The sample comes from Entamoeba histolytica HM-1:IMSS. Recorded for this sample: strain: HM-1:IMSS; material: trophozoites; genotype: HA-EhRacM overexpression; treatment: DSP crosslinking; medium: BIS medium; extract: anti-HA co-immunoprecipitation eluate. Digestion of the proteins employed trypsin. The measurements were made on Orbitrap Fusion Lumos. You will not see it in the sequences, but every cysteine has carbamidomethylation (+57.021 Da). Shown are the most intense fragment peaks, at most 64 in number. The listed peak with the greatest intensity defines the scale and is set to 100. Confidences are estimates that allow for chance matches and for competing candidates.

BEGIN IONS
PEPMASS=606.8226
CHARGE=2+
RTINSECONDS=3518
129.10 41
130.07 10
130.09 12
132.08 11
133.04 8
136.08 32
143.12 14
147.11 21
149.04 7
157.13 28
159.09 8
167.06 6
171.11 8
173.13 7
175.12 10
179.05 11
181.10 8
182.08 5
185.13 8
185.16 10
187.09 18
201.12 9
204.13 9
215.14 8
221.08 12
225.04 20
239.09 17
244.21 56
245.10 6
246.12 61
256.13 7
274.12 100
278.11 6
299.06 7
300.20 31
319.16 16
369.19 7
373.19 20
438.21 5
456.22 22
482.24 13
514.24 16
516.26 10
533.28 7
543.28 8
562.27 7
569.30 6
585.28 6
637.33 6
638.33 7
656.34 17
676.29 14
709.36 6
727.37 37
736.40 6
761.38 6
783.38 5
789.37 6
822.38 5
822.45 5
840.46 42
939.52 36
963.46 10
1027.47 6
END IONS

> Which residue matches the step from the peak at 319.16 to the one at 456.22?
Observed 137.06, residue mass 137.06, matched to histidine (H).

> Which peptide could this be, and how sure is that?
SWVLASLHN(+0.98)GK (confidence 99%)

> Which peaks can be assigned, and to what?
y1-H2O: 129.10
y1-NH3: 130.09
y1: 147.11
LA-CO internal: 157.13
immonium W: 159.09
SL-CO internal: 173.13
LA internal: 185.13
SL internal: 201.12
y2: 204.13
a2: 246.12
b2: 274.12
y3: 319.16
b3: 373.19
y4-H2O: 438.21
y4: 456.22
y5: 569.30
y6-H2O: 638.33
y6: 656.34
y7-H2O: 709.36
y7: 727.37
y8-H2O: 822.45
y8: 840.46
y9: 939.52

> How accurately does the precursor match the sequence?
+0.6 ppm, based on a calculated m/z of 606.8222.

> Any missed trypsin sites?
None.

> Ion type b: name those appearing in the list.
b2 and b3.